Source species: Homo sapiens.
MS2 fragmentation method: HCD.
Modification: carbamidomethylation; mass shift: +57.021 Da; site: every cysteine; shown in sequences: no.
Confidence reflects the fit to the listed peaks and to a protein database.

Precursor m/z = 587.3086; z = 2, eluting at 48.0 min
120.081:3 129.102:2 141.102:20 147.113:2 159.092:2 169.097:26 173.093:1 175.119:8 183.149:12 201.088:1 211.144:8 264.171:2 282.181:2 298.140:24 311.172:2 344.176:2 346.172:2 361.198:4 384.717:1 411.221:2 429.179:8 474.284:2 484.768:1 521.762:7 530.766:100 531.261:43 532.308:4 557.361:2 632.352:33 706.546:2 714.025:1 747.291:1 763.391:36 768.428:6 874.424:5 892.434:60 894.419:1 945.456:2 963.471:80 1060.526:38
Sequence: IPAEMTGLWR
Posterior probability: 0.99
Next best: -
PTMs: none
Elemental formula: C53H84N14O14S
Calculated mass: 1172.6012 Da
Protein's organism: Homo sapiens
Labelled peaks:
  175.119 y1
  361.198 y2
  474.284 y3
  632.352 y5
  763.391 y6
  892.434 y7
  963.471 y8
  1060.526 y9
  530.766 y9 2+
  211.144 b2
  282.181 b3
  411.221 b4
  874.424 y7-H2O
  945.456 y8-H2O
  521.762 y9-H2O 2+
  264.171 b3-H2O
  183.149 a2
  141.102 internal PA-CO
  169.097 internal PA
  173.093 internal AE-CO
  201.088 internal AE
  298.140 internal PAE
  429.179 internal PAEM
  159.092 imm W